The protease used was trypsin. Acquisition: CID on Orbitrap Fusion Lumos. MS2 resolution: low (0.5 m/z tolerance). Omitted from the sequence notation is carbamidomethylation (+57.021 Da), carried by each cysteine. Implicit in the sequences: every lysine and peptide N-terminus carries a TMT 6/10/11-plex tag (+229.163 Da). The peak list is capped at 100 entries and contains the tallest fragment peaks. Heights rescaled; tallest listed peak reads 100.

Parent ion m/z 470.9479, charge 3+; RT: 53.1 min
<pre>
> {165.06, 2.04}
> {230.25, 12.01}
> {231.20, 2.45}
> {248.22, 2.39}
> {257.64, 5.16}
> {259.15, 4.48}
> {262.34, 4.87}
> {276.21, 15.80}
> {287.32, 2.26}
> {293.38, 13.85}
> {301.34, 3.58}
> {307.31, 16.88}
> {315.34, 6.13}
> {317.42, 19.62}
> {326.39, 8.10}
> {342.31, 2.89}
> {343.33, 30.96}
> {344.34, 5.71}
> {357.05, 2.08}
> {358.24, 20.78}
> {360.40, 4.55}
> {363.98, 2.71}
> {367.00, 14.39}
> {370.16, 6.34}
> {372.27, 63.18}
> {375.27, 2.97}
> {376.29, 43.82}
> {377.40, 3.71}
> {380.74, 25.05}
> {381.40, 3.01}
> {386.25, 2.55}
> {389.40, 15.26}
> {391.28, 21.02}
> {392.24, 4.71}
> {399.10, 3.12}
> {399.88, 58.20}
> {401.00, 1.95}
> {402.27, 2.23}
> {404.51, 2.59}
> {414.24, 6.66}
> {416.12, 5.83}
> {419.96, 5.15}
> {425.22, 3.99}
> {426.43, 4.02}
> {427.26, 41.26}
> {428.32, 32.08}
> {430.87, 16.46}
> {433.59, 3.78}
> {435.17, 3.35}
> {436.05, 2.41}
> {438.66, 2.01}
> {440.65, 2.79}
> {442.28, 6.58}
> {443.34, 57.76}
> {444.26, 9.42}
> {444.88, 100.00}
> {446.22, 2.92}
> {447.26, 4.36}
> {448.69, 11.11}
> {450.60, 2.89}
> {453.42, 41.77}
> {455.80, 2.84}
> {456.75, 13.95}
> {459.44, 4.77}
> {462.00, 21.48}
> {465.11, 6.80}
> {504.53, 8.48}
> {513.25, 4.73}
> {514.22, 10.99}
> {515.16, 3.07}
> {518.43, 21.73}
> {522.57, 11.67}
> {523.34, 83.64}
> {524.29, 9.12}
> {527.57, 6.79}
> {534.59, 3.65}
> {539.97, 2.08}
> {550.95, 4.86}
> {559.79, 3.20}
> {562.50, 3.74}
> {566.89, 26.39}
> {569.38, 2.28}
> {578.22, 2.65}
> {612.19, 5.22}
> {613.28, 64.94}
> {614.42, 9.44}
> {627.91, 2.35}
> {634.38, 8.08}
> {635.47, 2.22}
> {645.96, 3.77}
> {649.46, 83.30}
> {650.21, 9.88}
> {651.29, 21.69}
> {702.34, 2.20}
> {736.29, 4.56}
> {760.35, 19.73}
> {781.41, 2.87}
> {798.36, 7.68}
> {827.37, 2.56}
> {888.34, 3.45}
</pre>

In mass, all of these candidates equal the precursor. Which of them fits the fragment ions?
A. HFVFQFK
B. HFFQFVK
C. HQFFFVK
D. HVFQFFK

The answer is HFVFQFK, option A.

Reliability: 99%
Fragment matches: b_3^2 307.31, y_3^2 326.39, y_1-H2O 358.24, y_1 376.29, y_1 13C 377.40, b_4^2 380.74, y_4^2 399.88, b_5^2 444.88, b_2 514.22, b_2 13C 515.16, b_6^2 518.43, y_2 523.34, y_2 13C 524.29, b_3 613.28, b_3 13C 614.42, y_3-NH3 634.38, y_3-NH3 13C 635.47, y_3 651.29, b_4 760.35, y_4 798.36, b_5 888.34